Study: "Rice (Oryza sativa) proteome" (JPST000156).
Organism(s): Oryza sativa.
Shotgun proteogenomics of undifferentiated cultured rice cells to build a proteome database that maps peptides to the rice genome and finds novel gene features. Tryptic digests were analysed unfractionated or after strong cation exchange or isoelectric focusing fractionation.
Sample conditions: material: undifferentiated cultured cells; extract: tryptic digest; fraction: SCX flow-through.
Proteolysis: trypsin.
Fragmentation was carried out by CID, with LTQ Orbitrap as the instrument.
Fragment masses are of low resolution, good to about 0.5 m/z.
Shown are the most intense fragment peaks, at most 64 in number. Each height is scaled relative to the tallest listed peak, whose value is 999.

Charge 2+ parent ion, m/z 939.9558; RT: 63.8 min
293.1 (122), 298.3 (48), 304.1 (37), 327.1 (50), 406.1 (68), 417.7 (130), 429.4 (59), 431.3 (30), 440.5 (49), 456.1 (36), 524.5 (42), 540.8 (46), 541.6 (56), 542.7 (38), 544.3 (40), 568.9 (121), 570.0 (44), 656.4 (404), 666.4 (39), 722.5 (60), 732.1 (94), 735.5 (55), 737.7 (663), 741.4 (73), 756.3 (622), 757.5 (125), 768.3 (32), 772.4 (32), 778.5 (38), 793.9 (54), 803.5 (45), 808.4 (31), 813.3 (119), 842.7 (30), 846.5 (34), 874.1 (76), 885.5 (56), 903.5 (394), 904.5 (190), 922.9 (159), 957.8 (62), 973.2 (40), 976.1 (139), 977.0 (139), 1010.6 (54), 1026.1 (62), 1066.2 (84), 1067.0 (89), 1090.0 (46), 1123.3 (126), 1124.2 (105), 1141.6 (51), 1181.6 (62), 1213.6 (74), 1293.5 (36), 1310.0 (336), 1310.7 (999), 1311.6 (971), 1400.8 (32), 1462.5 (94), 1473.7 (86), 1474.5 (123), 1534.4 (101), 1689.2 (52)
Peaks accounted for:
293.1: b_2+
406.1: b_3+
568.9: b_4+
570.0: b_4+ isotope
666.4: b_5+
737.7: y_12++
756.3: y_7+
757.5: y_7+ isotope
793.9: y_13++
813.3: b_6+
885.5: y_8-H2O+
903.5: y_8+
904.5: y_8+ isotope
976.1: b_7+
1066.2: y_9+
1123.3: b_8+
1124.2: b_8+ isotope
1213.6: y_10+
1293.5: y_11-NH3+
1310.7: y_11+
1311.6: y_11+ isotope
1462.5: b_11+
1473.7: y_12+
Possible sequences:
* YEIYPFYFPLEANGR - confident, 99%
Modifications: none; Elemental formula: C92H123N19O24; Monoisotopic mass: 1877.8988 Da; Precursor mass error: -1.0 ppm; Cleavages seen: 8 of 14; From protein: 33 kDa secretory protein (Os08g0136800, A3BPF7); Residues: 248-262; Taxon: Oryza sativa; Observed mass: 1877.897 Da